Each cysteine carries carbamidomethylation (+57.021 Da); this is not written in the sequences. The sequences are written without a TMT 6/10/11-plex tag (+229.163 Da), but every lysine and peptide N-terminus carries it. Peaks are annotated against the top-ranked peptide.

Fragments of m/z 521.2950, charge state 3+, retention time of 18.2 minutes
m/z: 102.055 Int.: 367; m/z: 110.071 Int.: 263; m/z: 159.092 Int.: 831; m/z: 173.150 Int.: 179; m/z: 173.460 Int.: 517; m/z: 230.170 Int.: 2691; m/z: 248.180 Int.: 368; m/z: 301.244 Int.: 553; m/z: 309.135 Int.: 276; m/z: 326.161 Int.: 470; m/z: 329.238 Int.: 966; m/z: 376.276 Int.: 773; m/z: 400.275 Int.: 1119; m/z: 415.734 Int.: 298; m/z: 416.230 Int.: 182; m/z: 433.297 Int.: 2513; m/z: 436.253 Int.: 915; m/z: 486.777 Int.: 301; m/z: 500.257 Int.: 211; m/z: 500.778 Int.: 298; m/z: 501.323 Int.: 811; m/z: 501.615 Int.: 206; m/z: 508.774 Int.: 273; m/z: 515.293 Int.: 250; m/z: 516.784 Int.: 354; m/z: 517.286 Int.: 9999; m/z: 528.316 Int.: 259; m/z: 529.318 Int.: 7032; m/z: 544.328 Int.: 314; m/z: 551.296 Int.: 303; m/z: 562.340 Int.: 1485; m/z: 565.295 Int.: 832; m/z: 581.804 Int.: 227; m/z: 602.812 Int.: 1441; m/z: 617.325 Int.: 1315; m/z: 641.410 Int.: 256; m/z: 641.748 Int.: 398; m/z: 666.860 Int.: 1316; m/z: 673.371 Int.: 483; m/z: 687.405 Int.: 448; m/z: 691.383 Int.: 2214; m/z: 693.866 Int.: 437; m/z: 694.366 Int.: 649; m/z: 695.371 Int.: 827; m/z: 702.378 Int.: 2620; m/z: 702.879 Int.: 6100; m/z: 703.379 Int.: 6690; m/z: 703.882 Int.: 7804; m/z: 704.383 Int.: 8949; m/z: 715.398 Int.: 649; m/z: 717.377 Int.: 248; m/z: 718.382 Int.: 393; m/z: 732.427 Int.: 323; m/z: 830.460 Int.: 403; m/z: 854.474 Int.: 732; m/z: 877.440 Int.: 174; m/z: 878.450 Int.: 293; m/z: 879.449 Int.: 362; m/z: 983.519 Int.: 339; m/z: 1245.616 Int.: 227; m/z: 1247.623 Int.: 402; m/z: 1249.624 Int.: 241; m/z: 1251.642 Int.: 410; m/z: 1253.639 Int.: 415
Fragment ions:
y1 +K	376.276
y2 +G	433.297
y3 +E	562.340
y4 +E	691.383
y6 2+ +WR	517.286
y7 2+ +E	581.804
y8 2+ +A	617.325
b1 +V	329.238
b2 +A	400.275
b3 +E	529.318
b4 +W	715.398
b5 2+ +R	436.253
b6 2+ +E	500.778
b7 2+ +E	565.295
y3-H2O	544.328
y4-H2O	673.371
y5-NH3	830.460
y5-NH3 2+	415.734
y6-NH3 2+	508.774
b5-NH3	854.474
b6-NH3	983.519
a1	301.244
a3	501.323
a4	687.405
precursor-H2O 3+	515.293
Imm-E	102.055
Imm-W	159.092
cleaved tag	230.170
Call: VAEWREEGK
Confidence: 99%
Calculated monoisotopic mass: 1560.8666 Da | Error: -2.2 ppm | Intensity explained: 47% | Cleavages seen: 8 of 8 | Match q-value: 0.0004 | Species: Homo sapiens | Neutral mass: 1560.863 Da | Residues the ladder does not order: none

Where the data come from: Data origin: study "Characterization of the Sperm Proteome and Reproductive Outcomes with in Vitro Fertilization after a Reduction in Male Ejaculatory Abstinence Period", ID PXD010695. Organism of origin: Homo sapiens. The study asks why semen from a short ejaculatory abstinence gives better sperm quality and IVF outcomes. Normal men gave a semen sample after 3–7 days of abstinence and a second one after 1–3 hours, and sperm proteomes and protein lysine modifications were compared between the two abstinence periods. Experimental condition: material: sperm from semen; clinical group: normal. Digestion was done with trypsin. The instrument was Orbitrap Fusion, and the fragmentation method was HCD.